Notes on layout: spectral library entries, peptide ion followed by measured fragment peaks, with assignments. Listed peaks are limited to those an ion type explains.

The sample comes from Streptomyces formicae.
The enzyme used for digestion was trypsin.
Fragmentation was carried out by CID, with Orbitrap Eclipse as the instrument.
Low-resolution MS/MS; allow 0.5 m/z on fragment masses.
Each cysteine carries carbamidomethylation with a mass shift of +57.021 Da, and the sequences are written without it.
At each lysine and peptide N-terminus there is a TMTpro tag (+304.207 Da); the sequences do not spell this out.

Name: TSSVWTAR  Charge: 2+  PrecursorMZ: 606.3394
229.11: 3.9 (y(2)-NH3)
330.14: 4.5 (y(3)-NH3)
406.22: 5.7 (b(1))
493.19: 3.5 (b(2))
516.26: 4.4 (y(4)-NH3)
533.31: 6.6 (y(4))
562.37: 5.4 (b(3)-H2O)
580.44: 100.0 (b(3))
597.34: 63.0 (precursor-H2O²⁺)
679.34: 19.8 (b(4))
806.40: 14.1 (y(7))
865.47: 22.1 (b(5))
966.43: 16.1 (b(6))
1037.52: 21.9 (b(7))
Estimated probability: 99%